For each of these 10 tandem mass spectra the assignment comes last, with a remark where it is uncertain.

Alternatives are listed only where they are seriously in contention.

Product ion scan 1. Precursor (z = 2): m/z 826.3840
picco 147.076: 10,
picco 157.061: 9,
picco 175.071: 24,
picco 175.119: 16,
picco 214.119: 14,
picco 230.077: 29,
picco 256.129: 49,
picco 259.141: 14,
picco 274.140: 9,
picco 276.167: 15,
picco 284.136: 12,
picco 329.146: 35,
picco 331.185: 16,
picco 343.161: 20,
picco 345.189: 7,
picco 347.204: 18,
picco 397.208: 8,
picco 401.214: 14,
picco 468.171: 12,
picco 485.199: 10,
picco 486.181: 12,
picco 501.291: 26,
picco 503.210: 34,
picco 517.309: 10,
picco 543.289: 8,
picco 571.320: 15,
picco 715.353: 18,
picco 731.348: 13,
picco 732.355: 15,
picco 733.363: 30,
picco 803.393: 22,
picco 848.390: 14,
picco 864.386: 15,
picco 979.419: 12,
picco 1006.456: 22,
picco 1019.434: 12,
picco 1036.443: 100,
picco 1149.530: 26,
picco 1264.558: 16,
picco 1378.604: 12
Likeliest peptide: none found

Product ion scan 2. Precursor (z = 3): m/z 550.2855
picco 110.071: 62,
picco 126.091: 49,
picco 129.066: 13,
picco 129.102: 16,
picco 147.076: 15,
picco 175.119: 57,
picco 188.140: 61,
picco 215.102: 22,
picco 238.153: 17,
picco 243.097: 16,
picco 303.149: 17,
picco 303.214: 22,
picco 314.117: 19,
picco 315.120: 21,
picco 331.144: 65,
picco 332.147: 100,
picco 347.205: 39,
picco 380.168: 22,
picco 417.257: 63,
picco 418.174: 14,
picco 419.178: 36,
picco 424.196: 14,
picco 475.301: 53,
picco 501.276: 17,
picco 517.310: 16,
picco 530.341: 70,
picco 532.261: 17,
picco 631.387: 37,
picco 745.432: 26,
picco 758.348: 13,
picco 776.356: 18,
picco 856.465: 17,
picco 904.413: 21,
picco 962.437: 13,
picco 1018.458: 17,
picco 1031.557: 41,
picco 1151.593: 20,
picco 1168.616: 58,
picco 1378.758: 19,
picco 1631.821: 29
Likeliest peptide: FINQDSAERAQK[hydroxyisobutyryl]R
Confidence in the match: long shot, 30%
Alternatives: something unlisted (likely, 70%)
Ions assigned: 175.119 (y1); 517.310 (y3); 1031.557 (y8); 776.356 (b7); 856.465 (y6-NH3); 758.348 (b7-H2O); 347.205 (a3)

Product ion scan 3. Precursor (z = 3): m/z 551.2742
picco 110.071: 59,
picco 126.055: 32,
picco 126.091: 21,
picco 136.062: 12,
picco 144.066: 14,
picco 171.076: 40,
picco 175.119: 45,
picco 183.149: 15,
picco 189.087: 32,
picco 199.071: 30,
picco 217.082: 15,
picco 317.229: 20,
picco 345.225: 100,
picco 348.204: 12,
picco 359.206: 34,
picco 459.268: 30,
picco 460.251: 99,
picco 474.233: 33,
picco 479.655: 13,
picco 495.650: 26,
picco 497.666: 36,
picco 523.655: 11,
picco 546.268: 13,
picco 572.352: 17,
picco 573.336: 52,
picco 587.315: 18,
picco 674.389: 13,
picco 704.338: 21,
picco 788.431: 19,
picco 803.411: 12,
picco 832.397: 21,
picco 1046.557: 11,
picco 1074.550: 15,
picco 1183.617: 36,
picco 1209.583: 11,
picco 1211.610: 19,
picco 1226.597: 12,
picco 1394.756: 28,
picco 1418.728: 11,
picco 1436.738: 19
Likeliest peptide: no peptide assigned

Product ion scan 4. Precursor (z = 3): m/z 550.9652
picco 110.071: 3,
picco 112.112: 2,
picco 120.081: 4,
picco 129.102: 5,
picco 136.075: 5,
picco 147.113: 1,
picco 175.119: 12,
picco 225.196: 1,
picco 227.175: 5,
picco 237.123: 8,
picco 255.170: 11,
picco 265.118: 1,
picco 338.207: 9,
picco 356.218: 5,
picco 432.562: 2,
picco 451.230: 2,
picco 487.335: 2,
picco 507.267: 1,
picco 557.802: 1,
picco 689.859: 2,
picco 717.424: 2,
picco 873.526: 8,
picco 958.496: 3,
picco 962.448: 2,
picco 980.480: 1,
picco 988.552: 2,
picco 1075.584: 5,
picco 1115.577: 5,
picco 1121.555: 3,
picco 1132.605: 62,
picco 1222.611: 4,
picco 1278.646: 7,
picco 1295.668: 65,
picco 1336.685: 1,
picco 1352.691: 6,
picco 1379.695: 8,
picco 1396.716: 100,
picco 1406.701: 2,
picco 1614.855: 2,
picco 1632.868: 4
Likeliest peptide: none found

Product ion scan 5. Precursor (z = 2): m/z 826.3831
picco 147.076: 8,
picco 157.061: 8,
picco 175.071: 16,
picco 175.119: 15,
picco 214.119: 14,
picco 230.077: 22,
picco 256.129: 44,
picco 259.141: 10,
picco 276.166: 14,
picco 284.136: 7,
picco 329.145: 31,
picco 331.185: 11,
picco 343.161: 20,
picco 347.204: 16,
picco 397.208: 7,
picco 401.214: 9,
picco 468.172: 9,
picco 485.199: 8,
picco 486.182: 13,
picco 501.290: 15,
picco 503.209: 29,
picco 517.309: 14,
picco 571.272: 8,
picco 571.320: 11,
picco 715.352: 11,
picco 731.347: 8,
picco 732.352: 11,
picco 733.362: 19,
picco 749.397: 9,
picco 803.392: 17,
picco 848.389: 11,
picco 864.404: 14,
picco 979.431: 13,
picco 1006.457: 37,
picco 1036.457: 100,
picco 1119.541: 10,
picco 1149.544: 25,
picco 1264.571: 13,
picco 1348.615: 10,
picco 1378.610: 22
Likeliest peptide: none found

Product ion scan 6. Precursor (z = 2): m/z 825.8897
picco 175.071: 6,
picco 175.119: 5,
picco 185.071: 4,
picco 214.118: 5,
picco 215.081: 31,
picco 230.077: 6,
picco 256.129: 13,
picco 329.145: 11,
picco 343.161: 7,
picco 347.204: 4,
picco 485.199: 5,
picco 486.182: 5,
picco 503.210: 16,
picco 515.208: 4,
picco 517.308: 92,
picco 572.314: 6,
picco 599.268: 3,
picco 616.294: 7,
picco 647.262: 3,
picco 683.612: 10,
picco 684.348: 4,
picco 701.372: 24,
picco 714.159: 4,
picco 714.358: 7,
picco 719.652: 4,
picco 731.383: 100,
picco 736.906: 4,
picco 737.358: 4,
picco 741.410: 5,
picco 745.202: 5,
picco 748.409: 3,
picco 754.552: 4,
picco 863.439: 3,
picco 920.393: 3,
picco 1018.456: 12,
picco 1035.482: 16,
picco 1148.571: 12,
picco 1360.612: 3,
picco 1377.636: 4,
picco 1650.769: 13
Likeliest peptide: SSVNDIGDDWK[hydroxyisobutyryl]ATR with an M+1 precursor
Confidence in the match: toss-up, 40%
Alternatives: something unlisted (toss-up, 60%)
Ions assigned: 175.119 (y1); 347.204 (y3); 175.071 (b2); 503.210 (b5); 616.294 (b6); 256.129 (b3-H2O); 485.199 (b5-H2O); 486.182 (b5-NH3); 599.268 (b6-NH3)

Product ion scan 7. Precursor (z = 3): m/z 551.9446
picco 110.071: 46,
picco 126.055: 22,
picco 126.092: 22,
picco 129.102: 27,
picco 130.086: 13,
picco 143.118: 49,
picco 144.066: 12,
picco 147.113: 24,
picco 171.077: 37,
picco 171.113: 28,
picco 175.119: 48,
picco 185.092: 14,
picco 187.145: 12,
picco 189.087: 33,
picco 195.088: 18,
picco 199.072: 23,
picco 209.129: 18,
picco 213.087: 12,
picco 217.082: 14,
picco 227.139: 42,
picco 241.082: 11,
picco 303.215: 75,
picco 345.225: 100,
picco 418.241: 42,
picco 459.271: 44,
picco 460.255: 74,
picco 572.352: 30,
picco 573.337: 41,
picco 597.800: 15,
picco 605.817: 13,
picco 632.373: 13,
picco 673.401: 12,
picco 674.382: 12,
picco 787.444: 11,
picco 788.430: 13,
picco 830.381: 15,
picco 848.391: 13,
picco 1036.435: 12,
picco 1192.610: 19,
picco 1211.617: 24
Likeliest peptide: EESISLM[Oxidation]KETEGKR with an M+1 precursor
Confidence in the match: long shot, 30%
Alternatives: TVINDPSYKENVM[Oxidation]K (long shot, 5%); something unlisted (likely, 65%)
Ions assigned under the best match: 175.119 (y1); 303.215 (y2); 597.800 (y10++); 241.082 (b2-H2O)

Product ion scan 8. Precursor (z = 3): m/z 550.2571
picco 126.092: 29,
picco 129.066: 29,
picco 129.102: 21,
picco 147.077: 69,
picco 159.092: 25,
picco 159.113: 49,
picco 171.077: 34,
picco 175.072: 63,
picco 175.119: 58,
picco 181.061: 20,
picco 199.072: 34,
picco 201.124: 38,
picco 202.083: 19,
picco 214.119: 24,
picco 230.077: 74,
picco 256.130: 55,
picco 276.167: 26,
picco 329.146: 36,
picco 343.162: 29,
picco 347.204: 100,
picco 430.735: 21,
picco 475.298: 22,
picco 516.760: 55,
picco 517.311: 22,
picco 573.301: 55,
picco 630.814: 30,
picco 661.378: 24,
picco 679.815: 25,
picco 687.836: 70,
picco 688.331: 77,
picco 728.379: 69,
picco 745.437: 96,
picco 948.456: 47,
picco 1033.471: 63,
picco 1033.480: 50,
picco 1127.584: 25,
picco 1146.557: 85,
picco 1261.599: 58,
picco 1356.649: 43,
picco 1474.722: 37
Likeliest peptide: unassigned

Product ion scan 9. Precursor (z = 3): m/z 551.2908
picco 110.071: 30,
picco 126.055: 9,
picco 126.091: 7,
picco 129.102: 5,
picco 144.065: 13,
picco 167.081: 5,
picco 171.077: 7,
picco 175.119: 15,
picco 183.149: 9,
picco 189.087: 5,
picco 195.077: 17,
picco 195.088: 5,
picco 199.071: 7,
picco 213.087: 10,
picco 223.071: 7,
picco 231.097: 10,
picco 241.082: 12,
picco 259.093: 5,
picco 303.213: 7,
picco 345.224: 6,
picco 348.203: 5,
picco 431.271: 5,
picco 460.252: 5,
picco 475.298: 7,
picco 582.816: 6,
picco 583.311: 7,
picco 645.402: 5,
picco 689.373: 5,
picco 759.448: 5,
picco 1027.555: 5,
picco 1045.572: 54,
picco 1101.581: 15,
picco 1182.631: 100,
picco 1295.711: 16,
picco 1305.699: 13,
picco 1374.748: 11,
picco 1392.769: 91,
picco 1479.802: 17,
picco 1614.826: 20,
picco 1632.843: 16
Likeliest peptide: no confident match

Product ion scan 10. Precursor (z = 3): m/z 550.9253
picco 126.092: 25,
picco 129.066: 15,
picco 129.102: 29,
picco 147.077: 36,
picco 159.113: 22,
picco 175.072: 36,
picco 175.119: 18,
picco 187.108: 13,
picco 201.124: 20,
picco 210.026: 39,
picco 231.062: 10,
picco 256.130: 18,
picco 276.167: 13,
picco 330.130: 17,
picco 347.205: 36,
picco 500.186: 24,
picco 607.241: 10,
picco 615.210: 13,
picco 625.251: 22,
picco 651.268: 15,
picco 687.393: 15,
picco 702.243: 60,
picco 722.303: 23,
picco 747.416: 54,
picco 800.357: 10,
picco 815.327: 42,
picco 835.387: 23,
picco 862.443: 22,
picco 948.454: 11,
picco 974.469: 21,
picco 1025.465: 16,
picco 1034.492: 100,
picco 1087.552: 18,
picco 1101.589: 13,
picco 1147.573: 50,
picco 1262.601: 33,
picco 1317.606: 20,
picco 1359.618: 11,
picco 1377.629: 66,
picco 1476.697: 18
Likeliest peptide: SSVN[Deamidated]DIGDDWK[hydroxyisobutyryl]ATR
Confidence in the match: very likely, 90%
Alternatives: -
Ions assigned: 175.119 (y1); 276.167 (y2); 347.205 (y3); 747.416 (y5); 862.443 (y6); 1034.492 (y8); 1147.573 (y9); 1262.601 (y10); 1377.629 (y11); 1476.697 (y12); 175.072 (b2); 1359.618 (y11-H2O); 256.130 (b3-H2O); 147.077 (a2); 159.113 (internal SV-CO); 187.108 (internal SV); 231.062 (internal N[Deamidated]D); 330.130 (internal VN[Deamidated]D)

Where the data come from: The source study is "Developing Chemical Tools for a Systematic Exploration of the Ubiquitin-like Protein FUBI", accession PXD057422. The sample was prepared from Homo sapiens. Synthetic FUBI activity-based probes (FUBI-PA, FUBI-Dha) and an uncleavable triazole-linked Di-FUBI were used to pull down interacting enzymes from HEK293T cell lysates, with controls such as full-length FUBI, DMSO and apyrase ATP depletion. Protease used: trypsin. Instrument: Orbitrap Exploris 480. Where isotope peaks gave a fragment's charge, it was converted to its singly charged m/z.